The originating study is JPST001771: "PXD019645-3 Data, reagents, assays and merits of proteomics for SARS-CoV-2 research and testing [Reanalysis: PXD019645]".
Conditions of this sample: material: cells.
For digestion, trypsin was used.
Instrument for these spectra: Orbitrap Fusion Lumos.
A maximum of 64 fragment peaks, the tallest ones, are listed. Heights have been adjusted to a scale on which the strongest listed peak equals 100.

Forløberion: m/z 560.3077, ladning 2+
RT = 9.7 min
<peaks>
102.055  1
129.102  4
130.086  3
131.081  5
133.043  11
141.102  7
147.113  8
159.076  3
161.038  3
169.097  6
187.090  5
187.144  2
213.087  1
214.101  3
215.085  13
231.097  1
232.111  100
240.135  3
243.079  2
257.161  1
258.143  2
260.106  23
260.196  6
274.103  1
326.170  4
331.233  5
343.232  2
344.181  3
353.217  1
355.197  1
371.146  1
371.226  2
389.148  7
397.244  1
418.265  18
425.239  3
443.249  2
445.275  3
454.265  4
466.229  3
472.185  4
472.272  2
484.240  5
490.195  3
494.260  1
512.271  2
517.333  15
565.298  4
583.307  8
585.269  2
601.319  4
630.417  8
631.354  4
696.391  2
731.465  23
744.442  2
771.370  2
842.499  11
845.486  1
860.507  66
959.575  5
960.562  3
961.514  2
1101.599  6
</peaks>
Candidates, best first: {"C(+57.02)VETIVSAIK": "99%"}
Modifications: carbamidomethylation on C1
Formula: C48H86N12O16S
Precursor mass error: +0.3 ppm
Bond coverage: 9 of 9
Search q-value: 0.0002
Observed mass: 1118.601 Da
Residues whose order the peaks leave open: none
Labelled peaks: 232.111 [a2], 860.507 [y8], 260.106 [b2], 731.465 [y7], 418.265 [y4], 517.333 [y5], 133.043 [a1], 842.499 [y8-H2O], 630.417 [y6], 147.113 [y1], 389.148 [b3], 260.196 [y2], 331.233 [y3], 131.081 [internal-SA-CO], 959.575 [y9], 326.170 [internal-ETI-H2O], 129.102 [y1-H2O], 472.185 [b4-H2O], 130.086 [y1-NH3], 344.181 [internal-ETI], 159.076 [internal-SA], 490.195 [b4], 240.135 [internal-VSA-H2O], 585.269 [b5-H2O], 258.143 [internal-VSA], 443.249 [internal-VETI], 371.226 [internal-IVSA], 771.370 [b7-H2O], 213.087 [internal-ET-H2O], 231.097 [internal-ET], 102.055 [E immonium]